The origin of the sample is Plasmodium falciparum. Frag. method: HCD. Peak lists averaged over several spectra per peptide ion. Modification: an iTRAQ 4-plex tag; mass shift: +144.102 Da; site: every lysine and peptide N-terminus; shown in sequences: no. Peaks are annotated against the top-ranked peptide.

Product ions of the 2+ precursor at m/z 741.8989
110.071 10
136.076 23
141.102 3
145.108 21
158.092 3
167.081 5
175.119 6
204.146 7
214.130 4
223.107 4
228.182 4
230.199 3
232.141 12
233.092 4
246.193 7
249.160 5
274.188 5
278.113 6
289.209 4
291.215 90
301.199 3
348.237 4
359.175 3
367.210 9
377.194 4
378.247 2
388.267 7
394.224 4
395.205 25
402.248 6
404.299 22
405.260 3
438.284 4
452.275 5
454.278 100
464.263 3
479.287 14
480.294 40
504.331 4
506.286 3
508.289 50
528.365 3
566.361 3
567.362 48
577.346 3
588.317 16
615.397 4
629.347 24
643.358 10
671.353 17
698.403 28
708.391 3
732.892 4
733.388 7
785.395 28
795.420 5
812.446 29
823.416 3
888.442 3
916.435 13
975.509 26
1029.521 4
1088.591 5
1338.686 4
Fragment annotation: 291.215 = y1 | 454.278 = y2 | 567.362 = y3 | 698.403 = y4 | 812.446 = y5 | 975.509 = y6 | 1088.591 = y7 | 232.141 = b1 | 395.205 = b2 | 508.289 = b3 | 671.353 = b4 | 785.395 = b5 | 916.435 = b6 | 1029.521 = b7 | 274.188 = y1-17 | 795.420 = y5-17 | 377.194 = b2-18 | 204.146 = a1 | 367.210 = a2 | 480.294 = a3 | 643.358 = a4 | 888.442 = a6 | 732.892 = precursor-18^2 | 733.388 = precursor-17^2 | 278.113 = internal-YN | 359.175 = internal-NML | 136.076 = imm(Y) | 145.108 = tag ion
Likeliest peptide: SYLYNMLYK (secure)
Mods: only the fixed ones
Calculated mass: 1481.7832 Da
Matched intensity: 75%
Cleavages seen: 8 of 8
Residues the ladder does not order: none